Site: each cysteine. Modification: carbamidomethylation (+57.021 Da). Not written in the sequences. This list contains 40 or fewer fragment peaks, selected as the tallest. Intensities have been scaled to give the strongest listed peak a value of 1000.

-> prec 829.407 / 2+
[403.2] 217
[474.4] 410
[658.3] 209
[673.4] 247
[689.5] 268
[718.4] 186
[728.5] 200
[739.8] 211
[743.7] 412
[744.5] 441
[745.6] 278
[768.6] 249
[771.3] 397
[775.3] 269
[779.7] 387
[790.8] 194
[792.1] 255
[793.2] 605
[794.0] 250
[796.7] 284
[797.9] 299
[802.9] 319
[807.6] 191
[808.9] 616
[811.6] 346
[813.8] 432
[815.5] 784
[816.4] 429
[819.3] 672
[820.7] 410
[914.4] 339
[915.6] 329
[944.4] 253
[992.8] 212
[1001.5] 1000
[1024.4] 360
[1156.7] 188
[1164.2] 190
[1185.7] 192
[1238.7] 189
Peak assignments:
403.2: y3
474.4: y4
673.4: y6
744.5: y7
745.6: y7 isotope
815.5: y8
816.4: y8 isotope
820.7: parent-H2O++
914.4: b9
944.4: y9
1001.5: y10
Leading candidate: LDVDDVGEAAQAAEVR
Confidence: 90%
Next best: none
Modified residues: none | Formula: C68H112N20O28 | From protein: Thioredoxin domain-containing protein (M408DRAFT_327158, A0A0C3BJQ6) | Residues: 13-28 | Protein's organism: Serendipita vermifera | Precursor neutral mass: 1656.799 Da | Order not shown by the fragments: L1-V6, Q11-A12, E14-R16

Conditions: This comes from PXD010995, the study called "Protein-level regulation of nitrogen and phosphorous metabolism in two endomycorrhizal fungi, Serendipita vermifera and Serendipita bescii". Species sampled: Serendipita vermifera MAFF 305830. Sample conditions: method: 2D LC-MS/MS, LTQ Orbitrap. The digestion used trypsin. MS2 resolution: low (0.5 m/z tolerance).